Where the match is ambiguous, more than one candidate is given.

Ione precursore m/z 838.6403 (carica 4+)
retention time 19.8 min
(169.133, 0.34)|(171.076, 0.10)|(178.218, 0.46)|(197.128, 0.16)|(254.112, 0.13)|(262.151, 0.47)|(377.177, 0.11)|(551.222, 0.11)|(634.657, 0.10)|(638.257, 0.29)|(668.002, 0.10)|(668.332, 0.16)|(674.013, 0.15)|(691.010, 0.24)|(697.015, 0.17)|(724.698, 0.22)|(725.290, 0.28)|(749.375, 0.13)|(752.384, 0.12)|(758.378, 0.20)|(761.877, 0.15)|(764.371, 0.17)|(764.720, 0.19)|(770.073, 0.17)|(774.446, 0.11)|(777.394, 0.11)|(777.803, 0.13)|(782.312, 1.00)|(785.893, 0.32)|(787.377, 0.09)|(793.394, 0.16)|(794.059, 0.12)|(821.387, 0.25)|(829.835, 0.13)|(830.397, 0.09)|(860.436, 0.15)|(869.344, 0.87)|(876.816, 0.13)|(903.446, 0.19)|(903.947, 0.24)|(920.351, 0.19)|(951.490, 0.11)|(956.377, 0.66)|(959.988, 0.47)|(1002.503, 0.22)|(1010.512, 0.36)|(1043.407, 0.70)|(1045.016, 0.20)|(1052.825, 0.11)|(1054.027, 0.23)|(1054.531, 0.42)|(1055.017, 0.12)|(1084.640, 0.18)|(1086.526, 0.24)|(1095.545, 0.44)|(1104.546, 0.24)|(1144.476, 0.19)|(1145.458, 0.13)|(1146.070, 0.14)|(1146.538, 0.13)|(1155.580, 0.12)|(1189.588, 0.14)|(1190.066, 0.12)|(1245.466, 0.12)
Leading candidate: PVSTSLHQDGSQERPVSLTSTTSSSGSSC[+71.0371]DSR (confidence 0.90)
Mods: propionamide on C29
Chemical formula: C132H219N43O57S
Calculated mass: 3350.5281 Da
Explained intensity: 56%
Bonds covered: 15 of 31
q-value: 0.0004
Species: Homo sapiens
Observed mass: 3350.532 Da
Order not fixed by the main ion series: P1-V2, S3-S17, S31-R32
Annotation: 262.15 = y2, 377.18 = y3, 551.22 = y4, 638.26 = y5, 725.29 = y6, 782.31 = y7, 869.34 = y8, 956.38 = y9, 1043.41 = y10, 197.13 = b2, 903.45 = b17²⁺, 959.99 = b18²⁺, 1010.51 = b19²⁺, 674.01 = b19³⁺, 1054.03 = b20²⁺, 1104.55 = b21²⁺, 1045.02 = b20-H2O²⁺, 1095.55 = b21-H2O²⁺, 1146.07 = b22-H2O²⁺, 1189.59 = b23-H2O²⁺, 1190.07 = b23-NH3²⁺, 169.13 = a2, 903.95 = b17²⁺ M+1, 1054.53 = b20²⁺ M+1

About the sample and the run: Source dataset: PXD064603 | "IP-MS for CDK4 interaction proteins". The sample under study is from Homo sapiens. Proteolysis was carried out with trypsin. Peptides were fragmented with HCD and the spectra were recorded on Orbitrap Fusion Lumos.